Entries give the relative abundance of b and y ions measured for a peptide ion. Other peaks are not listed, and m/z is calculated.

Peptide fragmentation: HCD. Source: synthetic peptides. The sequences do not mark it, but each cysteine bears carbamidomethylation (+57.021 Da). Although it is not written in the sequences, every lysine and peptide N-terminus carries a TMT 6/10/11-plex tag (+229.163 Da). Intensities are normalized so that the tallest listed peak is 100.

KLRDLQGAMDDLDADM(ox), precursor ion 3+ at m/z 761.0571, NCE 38
166.053	91	y1+
281.080	62	y2+
294.218	2	b1++
350.760	1	b2++
352.117	8	y3+
428.810	5	b3++
467.144	2	y4+
486.324	33	b4++
542.866	4	b5++
587.428	6	b1+
606.895	12	b6++
635.406	16	b7++
670.924	27	b8++
700.512	2	b2+
736.445	12	b9++
793.958	41	b10++
851.472	100	b11++
856.613	1	b3+
908.014	6	b12++
965.527	44	b13++
971.640	5	b4+
1001.046	3	b14++
1058.559	8	b15++
1269.804	1	b7+

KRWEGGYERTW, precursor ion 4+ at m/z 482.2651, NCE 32
205.097	40	y1+
248.515	11	b2+++
306.145	23	y2+
353.555	60	b4+++
372.268	14	b2++
372.562	14	b5+++
391.570	11	b6+++
445.924	31	b7+++
462.246	49	y3+
488.938	89	b8+++
540.972	9	b9+++
558.340	11	b5++
574.654	11	b10+++
586.851	26	b6++
668.382	26	b7++
732.904	43	b8++
754.352	40	y5+
811.373	57	y6+
868.395	100	y7+
997.437	17	y8+
1183.517	9	y9+

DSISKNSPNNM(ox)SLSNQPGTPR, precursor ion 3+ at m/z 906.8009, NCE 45
175.119	34	y1+
272.172	67	y2+
345.197	97	b1+
373.219	5	y3+
430.241	7	y4+
432.229	100	b2+
495.305	22	b5++
527.294	82	y5+
545.313	47	b3+
552.327	32	b6++
595.843	32	b7++
632.345	26	b4+
655.352	15	y6+
701.391	27	b9++
758.412	32	b10++
769.395	15	y7+
856.427	19	y8+
969.511	30	y9+
989.603	7	b5+
1056.543	22	y10+
1103.646	9	b6+

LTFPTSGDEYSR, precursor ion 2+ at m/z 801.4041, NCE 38
175.119	49	y1+
262.151	11	y2+
343.254	97	b1+
425.214	41	y3+
444.302	93	b2+
506.223	3	y9++
554.257	100	y4+
591.370	66	b3+
669.284	4	y5+
688.423	2	b4+
726.305	7	y6+
789.471	11	b5+
813.337	10	y7+
876.503	3	b6+
914.385	6	y8+
933.524	2	b7+
1011.438	47	y9+
1048.551	18	b8+
1158.506	14	y10+
1177.594	9	b9+
1259.554	26	y11+
1340.657	1	b10+
1427.689	4	b11+

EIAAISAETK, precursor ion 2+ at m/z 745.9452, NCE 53
359.213	100	b1+
376.276	11	y1+
472.297	42	b2+
477.323	8	y2+
543.334	45	b3+
606.366	1	y3+
614.371	19	b4+
677.403	1	y4+
727.455	3	b5+
764.435	2	y5+
814.487	2	b6+